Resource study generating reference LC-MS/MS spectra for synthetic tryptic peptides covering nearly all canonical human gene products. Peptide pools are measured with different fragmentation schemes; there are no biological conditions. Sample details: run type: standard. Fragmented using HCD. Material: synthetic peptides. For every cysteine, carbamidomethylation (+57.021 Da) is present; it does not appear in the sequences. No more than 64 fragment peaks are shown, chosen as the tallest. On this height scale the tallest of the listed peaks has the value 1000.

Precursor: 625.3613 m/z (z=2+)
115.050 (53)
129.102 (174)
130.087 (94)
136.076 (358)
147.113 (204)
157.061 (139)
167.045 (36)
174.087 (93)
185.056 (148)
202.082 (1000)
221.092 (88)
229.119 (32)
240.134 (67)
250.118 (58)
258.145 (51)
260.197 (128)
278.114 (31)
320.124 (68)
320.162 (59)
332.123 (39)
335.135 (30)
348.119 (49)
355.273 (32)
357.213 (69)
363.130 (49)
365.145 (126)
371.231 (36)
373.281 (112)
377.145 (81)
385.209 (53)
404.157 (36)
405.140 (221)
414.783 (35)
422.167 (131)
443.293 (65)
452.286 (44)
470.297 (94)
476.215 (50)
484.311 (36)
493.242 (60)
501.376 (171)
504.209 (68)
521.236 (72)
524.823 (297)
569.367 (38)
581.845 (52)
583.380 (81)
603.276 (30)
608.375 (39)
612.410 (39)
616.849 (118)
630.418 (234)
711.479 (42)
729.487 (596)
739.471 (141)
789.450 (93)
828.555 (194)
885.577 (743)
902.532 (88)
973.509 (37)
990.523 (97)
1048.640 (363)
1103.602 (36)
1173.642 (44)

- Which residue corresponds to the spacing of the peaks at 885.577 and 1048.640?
  Here the gap is 163.063, a match for tyrosine (Y) with its residue mass of 163.063.

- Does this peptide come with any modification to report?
  No, nothing to report.

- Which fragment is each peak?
  * 147.11 = y1
* 260.20 = y2
* 373.28 = y3
* 501.38 = y4
* 630.42 = y5
* 729.49 = y6
* 828.56 = y7
* 414.78 = y7(2+)
* 885.58 = y8
* 443.29 = y8(2+)
* 1048.64 = y9
* 524.82 = y9(2+)
* 581.85 = y10(2+)
* 202.08 = b2
* 365.15 = b3
* 422.17 = b4
* 521.24 = b5
* 990.52 = b9
* 1103.60 = b10
* 129.10 = y1-H2O
* 130.09 = y1-NH3
* 355.27 = y3-H2O
* 612.41 = y5-H2O
* 711.48 = y6-H2O
* 185.06 = b2-NH3
* 348.12 = b3-NH3
* 404.16 = b4-H2O
* 405.14 = b4-NH3
* 504.21 = b5-NH3
* 603.28 = b6-NH3
* 174.09 = a2
* 493.24 = a5
* 616.85 = parent-NH3(2+)
* 221.09 = internal-YG
* 229.12 = internal-VE
* 240.13 = internal-EK-H2O
* 250.12 = internal-NY-CO
* 258.15 = internal-EK
* 278.11 = internal-NY
* 320.16 = internal-YGV
* 335.14 = internal-NYG
* 357.21 = internal-VEK
* 371.23 = internal-EKL
* 385.21 = internal-GVVE
* 470.30 = internal-VEKL
* 484.31 = internal-EKLL
* 136.08 = Y immonium

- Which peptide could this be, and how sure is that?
  * SNYGVVEKLLK (secure)

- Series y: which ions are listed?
  y1, y2, y3, y4, y5, y6, y7, y8, y9 and y10.

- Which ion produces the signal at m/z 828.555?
  m/z: 828.555 | Ion: y7 | Description: the last 7 residues (VVEKLLK), charge 1+

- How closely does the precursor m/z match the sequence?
  The calculated m/z equals 625.3612; accordingly, the error equals +0.2 ppm.